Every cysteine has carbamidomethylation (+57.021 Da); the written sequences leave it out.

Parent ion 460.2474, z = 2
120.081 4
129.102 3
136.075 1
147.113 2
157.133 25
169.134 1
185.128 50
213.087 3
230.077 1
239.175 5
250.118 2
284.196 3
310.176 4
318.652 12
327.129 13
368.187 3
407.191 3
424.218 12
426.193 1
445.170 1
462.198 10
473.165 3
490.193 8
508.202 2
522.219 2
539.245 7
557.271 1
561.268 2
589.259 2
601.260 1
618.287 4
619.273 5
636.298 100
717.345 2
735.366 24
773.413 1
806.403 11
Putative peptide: LAVPDNYK
Conf.: 99%
Other candidates: none close
Modified residues: none; Precursor mass error: -0.9 ppm; Backbone bonds with an ion: 7 of 7; Source protein: Phosphoserine aminotransferase (PSAT1, Q9Y617); Position in protein: 64-71; Species: Homo sapiens; Neutral mass: 918.480 Da; Residues the ladder does not order: none
Peak identities: 147.113 (y1), 310.176 (y2), 424.218 (y3), 539.245 (y4), 636.298 (y5), 318.652 (y5++), 735.366 (y6), 368.187 (y6++), 806.403 (y7), 185.128 (b2), 284.196 (b3), 129.102 (y1-H2O), 407.191 (y3-NH3), 522.219 (y4-NH3), 618.287 (y5-H2O), 619.273 (y5-NH3), 157.133 (a2), 213.087 (int PD), 230.077 (int DN), 327.129 (int PDN), 490.193 (int PDNY), 136.075 (imm. Y)

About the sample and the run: This one is from Homo sapiens. How were the ions fragmented? By HCD.